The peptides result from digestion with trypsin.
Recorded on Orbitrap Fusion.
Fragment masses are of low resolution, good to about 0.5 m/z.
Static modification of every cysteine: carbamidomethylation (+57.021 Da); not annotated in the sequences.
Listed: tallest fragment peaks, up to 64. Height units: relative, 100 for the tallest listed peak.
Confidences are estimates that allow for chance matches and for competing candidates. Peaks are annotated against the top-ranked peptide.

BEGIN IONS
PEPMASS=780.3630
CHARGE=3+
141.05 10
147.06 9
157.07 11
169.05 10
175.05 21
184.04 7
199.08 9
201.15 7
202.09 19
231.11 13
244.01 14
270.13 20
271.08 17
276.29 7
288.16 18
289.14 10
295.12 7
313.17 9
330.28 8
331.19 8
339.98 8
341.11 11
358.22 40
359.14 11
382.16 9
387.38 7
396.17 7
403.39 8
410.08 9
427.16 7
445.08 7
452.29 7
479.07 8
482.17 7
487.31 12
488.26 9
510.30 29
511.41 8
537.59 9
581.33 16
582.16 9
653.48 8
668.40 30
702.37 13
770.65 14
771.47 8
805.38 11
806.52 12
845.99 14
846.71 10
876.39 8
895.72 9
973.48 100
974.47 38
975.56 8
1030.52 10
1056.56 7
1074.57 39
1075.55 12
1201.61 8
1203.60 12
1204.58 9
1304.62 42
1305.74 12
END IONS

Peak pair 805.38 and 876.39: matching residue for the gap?
The distance between the peaks is 71.01, which fits the residue mass of alanine (A), 71.04.

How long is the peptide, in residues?
23 residues long.

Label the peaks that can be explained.
276.29  y_2+
510.30  y_4+
581.33  y_5+
668.40  y_6+
805.38  y_7+
403.39  y_7++
876.39  y_8+
973.48  y_9+
487.31  y_9++
1074.57  y_10+
1203.60  y_11+
1304.62  y_12+
702.37  y_13++
845.99  y_16++
895.72  y_17++
396.17  y_3-NH3+
1056.56  y_10-H2O+
358.22  b_4-H2O+
445.08  b_5-H2O+
147.06  a_2+
157.07  b_2-H2O+ or y_1-H2O+
175.05  b_2+ or y_1+
511.41  y_4+ isotope
974.47  y_9+ isotope
1075.55  y_10+ isotope
1204.58  y_11+ isotope
1305.74  y_12+ isotope

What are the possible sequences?
SSNSSSVGTEVTETPAHSAPHTR (high)

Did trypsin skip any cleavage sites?
There are none.